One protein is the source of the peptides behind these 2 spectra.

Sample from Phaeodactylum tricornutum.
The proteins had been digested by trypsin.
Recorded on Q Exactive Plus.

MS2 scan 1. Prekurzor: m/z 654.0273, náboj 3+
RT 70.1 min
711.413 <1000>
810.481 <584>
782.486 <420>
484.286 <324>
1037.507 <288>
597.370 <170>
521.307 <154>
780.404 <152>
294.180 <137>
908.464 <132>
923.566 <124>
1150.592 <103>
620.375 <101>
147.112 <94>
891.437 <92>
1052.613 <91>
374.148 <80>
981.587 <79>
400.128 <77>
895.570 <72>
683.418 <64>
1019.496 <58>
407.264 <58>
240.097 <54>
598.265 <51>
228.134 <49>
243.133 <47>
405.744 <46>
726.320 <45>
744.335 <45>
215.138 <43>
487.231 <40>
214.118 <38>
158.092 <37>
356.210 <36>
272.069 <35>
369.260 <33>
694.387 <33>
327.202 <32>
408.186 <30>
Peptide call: RLVDLNVIEQC[Carbamidomethyl]VNLFK
ID confidence: confident, 99%
Explained peaks: {"y1": 147.112, "int. NV": 214.118, "int. IE-CO": 215.138, "int. LN": 228.134, "int. IE": 243.133, "y2": 294.180, "int. LNV": 327.202, "b6^2": 356.210, "b3": 369.260, "int. C[Carbamidomethyl]VN": 374.148, "b7^2": 405.744, "y3": 407.264, "b4": 484.286, "int. C[Carbamidomethyl]VNL": 487.231, "y4": 521.307, "b5": 597.370, "y5": 620.375, "a6": 683.418, "b6-NH3": 694.387, "b6": 711.413, "y6": 780.404, "a7": 782.486, "b7": 810.481, "y7-NH3": 891.437, "a8": 895.570, "y7": 908.464, "b8": 923.566, "y8-H2O": 1019.496, "y8": 1037.507, "b9": 1052.613, "y9": 1150.592}

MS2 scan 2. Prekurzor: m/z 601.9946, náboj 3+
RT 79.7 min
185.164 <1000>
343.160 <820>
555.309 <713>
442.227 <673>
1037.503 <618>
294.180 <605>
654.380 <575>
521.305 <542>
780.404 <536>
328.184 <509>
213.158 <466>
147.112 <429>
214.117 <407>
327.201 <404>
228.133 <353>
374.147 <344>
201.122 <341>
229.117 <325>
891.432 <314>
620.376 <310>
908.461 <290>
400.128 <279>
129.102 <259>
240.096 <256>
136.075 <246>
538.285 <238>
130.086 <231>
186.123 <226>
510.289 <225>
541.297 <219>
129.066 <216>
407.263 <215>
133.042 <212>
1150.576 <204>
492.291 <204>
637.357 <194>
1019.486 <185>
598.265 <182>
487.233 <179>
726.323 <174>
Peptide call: LVDLNVIEQC[Carbamidomethyl]VNLFK
ID confidence: confident, 99%
Explained peaks: {"y1-H2O": 129.102, "y1-NH3": 130.086, "Imm-C(cam)": 133.042, "y1": 147.112, "a2": 185.164, "int. NV-CO": 186.123, "int. DL-CO": 201.122, "b2": 213.158, "int. NV": 214.117, "int. LN": 228.133, "int. DL": 229.117, "y2": 294.180, "int. LNV": 327.201, "b3": 328.184, "int. DLN": 343.160, "int. C[Carbamidomethyl]VN": 374.147, "y3": 407.263, "int. VDLN": 442.227, "int. C[Carbamidomethyl]VNL": 487.233, "y4": 521.305, "b5-NH3": 538.285, "b5": 555.309, "y5": 620.376, "b6-NH3": 637.357, "b6": 654.380, "y6": 780.404, "y7-NH3": 891.432, "y7": 908.461, "y8-H2O": 1019.486, "y8": 1037.503, "y9": 1150.576}

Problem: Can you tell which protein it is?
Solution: Carbonic anhydrase (ptca2, Q5W8G5).

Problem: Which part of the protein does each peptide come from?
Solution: RLVDLNVIEQCVNLFK (194-209), LVDLNVIEQCVNLFK (195-209).

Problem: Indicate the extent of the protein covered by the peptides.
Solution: Sequence coverage is 6% (16 of 273 residues).